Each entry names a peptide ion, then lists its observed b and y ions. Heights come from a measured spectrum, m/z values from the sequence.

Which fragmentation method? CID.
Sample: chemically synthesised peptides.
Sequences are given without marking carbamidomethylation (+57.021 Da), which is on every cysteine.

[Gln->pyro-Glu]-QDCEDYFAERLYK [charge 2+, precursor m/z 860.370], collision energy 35
310.176 / 8 = y2
387.097 / 30 = b3
423.260 / 5 = y3
516.139 / 10 = b4
545.290 / 33 = y8 2+
579.361 / 30 = y4
602.803 / 19 = y9 2+
631.166 / 60 = b5
649.243 / 3 = b10 2+
667.325 / 7 = y10 2+
705.785 / 5 = b11 2+
708.404 / 23 = y5
747.340 / 100 = y11 2+
779.441 / 57 = y6
787.317 / 2 = b12 2+
794.230 / 23 = b6
804.854 / 3 = y12 2+
926.509 / 51 = y7
941.298 / 11 = b7
1012.335 / 5 = b8
1089.573 / 53 = y8
1141.378 / 2 = b9
1204.600 / 11 = y9
1297.479 / 15 = b10
1333.642 / 3 = y10
1410.563 / 34 = b11
1573.626 / 26 = b12

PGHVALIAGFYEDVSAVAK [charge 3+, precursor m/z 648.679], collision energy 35
218.150 / 8 = y2
287.682 / 2 = y6 2+
288.169 / 3 = b6 2+
292.140 / 2 = b3
317.218 / 7 = y3
345.195 / 10 = y7 2+
380.229 / 8 = b8 2+
388.255 / 14 = y4
391.209 / 7 = b4
408.740 / 11 = b9 2+
409.716 / 5 = y8 2+
462.246 / 9 = b5
475.287 / 29 = y5
482.274 / 21 = b10 2+
491.248 / 32 = y9 2+
563.806 / 23 = b11 2+
564.782 / 34 = y10 2+
574.356 / 25 = y6
575.330 / 36 = b6
593.293 / 24 = y11 2+
628.812 / 100 = y12 2+
685.841 / 26 = b13 2+
688.414 / 25 = b7
689.383 / 48 = y7
735.375 / 11 = b14 2+
741.896 / 8 = y14 2+
759.451 / 20 = b8
777.414 / 9 = y15 2+
778.891 / 22 = b15 2+
814.409 / 9 = b16 2+
816.473 / 33 = b9
818.425 / 68 = y8
826.948 / 8 = y16 2+
863.944 / 12 = b17 2+
895.478 / 5 = y17 2+
899.462 / 14 = b18 2+
923.989 / 6 = y18 2+
963.541 / 21 = b10
981.489 / 35 = y9
1126.604 / 3 = b11
1128.557 / 5 = y10
1185.579 / 8 = y11
1256.616 / 7 = y12

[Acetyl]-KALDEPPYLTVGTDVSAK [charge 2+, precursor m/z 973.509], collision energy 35
305.182 / 2 = y3
355.234 / 3 = b3
404.250 / 5 = y4
470.261 / 9 = b4
519.277 / 1 = y5
599.304 / 8 = b5
620.325 / 1 = y6
674.361 / 16 = y13 2+
677.346 / 12 = y7
696.356 / 2 = b6
776.415 / 6 = y8
877.463 / 16 = y9
888.457 / 2 = y17 2+
956.472 / 2 = b8
990.547 / 6 = y10
1069.556 / 6 = b9
1153.610 / 3 = y11
1170.604 / 2 = b10
1250.663 / 14 = y12
1269.672 / 4 = b11
1347.715 / 100 = y13
1476.758 / 17 = y14
1542.769 / 5 = b14
1591.785 / 9 = y15
1641.837 / 2 = b15
1704.869 / 2 = y16

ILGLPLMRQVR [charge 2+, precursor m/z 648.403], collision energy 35
227.175 / 36 = b2
274.187 / 4 = y2
284.197 / 100 = b3
397.281 / 12 = b4
402.246 / 28 = y3
450.266 / 44 = y7 2+
494.334 / 8 = b5
506.808 / 20 = y8 2+
511.813 / 24 = b9 2+
535.319 / 56 = y9 2+
558.347 / 12 = y4
561.347 / 8 = b10 2+
591.861 / 56 = y10 2+
607.418 / 8 = b6
689.388 / 8 = y5
802.472 / 8 = y6
894.559 / 20 = b8
899.524 / 80 = y7
1022.618 / 16 = b9
1069.630 / 12 = y9
1121.686 / 72 = b10

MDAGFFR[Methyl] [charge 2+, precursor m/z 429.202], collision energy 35
189.135 / 3 = y1
247.075 / 57 = b2
306.169 / 2 = y5 2+
318.112 / 24 = b3
336.203 / 20 = y2
375.133 / 5 = b4
483.271 / 17 = y3
522.202 / 6 = b5
540.293 / 42 = y4
611.330 / 100 = y5
669.270 / 2 = b6
726.357 / 46 = y6

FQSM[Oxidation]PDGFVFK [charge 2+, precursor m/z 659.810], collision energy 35
276.134 / 33 = b2
294.181 / 7 = y2
363.166 / 7 = b3
393.250 / 5 = y3
510.202 / 20 = b4
522.247 / 5 = y9 2+
540.318 / 2 = y4
597.340 / 11 = y5
712.366 / 2 = y6
722.281 / 4 = b6
809.419 / 96 = y7
926.371 / 3 = b8
956.455 / 16 = y8
1025.440 / 12 = b9
1043.487 / 100 = y9
1172.508 / 5 = b10

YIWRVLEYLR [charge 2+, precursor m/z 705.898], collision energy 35
277.155 / 5 = b2
288.203 / 3 = y2
416.247 / 4 = b6 2+
451.266 / 71 = y3
463.234 / 2 = b3
474.785 / 2 = y7 2+
480.769 / 3 = b7 2+
562.300 / 8 = b8 2+
567.825 / 14 = y8 2+
580.309 / 14 = y4
618.842 / 3 = b9 2+
619.335 / 18 = b4
624.367 / 4 = y9 2+
693.393 / 32 = y5
718.404 / 4 = b5
792.461 / 38 = y6
831.488 / 19 = b6
948.562 / 2 = y7
960.530 / 100 = b7
1123.594 / 30 = b8
1134.642 / 1 = y8
1236.678 / 40 = b9

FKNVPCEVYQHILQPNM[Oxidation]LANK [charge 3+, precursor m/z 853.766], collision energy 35
276.171 / 2 = b2
353.681 / 1 = y6 2+
390.214 / 3 = b3
487.742 / 1 = b8 2+
489.282 / 8 = b4
586.335 / 1 = b5
592.312 / 2 = y5
647.850 / 5 = y11 2+
701.832 / 11 = b11 2+
706.355 / 4 = y6
711.880 / 2 = y12 2+
746.365 / 4 = b6
758.374 / 22 = b12 2+
793.411 / 5 = y13 2+
803.408 / 25 = y7
814.916 / 16 = b13 2+
842.946 / 5 = y14 2+
875.408 / 2 = b7
878.946 / 18 = b14 2+
907.467 / 1 = y15 2+
927.472 / 1 = b15 2+
931.467 / 6 = y8
974.476 / 2 = b8
984.493 / 2 = b16 2+
987.482 / 3 = y16 2+
1036.009 / 100 = y17 2+
1044.551 / 20 = y9
1058.011 / 3 = b17 2+
1085.543 / 13 = y18 2+
1114.553 / 3 = b18 2+
1137.540 / 2 = b9
1142.564 / 38 = y19 2+
1150.072 / 4 = b19 2+
1157.635 / 6 = y10
1207.093 / 2 = b20 2+
1265.598 / 3 = b10
1294.694 / 4 = y11

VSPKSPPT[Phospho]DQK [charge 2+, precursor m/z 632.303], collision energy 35
275.171 / 31 = y2
390.198 / 4 = y3
412.255 / 8 = b4
490.726 / 81 = y8 2+
499.287 / 18 = b5
539.252 / 100 = y9 2+
559.250 / 3 = b10 2+
571.212 / 4 = y4
596.340 / 4 = b6
668.265 / 5 = y5
765.318 / 20 = y6
852.350 / 20 = y7
874.407 / 3 = b8
980.445 / 2 = y8
989.434 / 16 = b9
1077.498 / 3 = y9